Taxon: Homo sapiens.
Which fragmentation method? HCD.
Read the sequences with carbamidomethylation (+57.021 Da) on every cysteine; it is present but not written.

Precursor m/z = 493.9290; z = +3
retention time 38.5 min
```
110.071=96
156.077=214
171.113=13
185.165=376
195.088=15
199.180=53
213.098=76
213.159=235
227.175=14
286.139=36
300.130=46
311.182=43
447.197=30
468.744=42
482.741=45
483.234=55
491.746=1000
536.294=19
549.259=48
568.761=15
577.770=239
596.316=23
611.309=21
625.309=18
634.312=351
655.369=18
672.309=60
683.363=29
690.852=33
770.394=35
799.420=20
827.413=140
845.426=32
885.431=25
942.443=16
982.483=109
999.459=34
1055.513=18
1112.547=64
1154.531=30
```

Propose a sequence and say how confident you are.
VLIGDPGRPQFSGH
Certainty: secure, 99%

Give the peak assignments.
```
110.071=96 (imm H)
156.077=214 (y1)
171.113=13 (internal IG)
185.165=376 (a2)
195.088=15 (y2-H2O)
199.180=53 (internal LI-CO)
213.098=76 (y2)
213.159=235 (b2)
227.175=14 (internal LI)
286.139=36 (internal IGD)
300.130=46 (y3)
311.182=43 (internal PGR)
447.197=30 (y4)
468.744=42 (n/a)
482.741=45 (y9-H2O^2)
483.234=55 (y9-NH3^2)
491.746=1000 (y9^2)
536.294=19 (internal PGRPQ)
549.259=48 (y10^2)
568.761=15 (y11-H2O^2)
577.770=239 (y11^2)
596.316=23 (n/a)
611.309=21 (n/a)
625.309=18 (y12-H2O^2)
634.312=351 (y12^2)
655.369=18 (n/a)
672.309=60 (y6)
683.363=29 (internal PGRPQF)
690.852=33 (y13^2)
770.394=35 (n/a)
799.420=20 (n/a)
827.413=140 (n/a)
845.426=32 (n/a)
885.431=25 (y8)
942.443=16 (n/a)
982.483=109 (y9)
999.459=34 (n/a)
1055.513=18 (n/a)
1112.547=64 (n/a)
1154.531=30 (y11)
```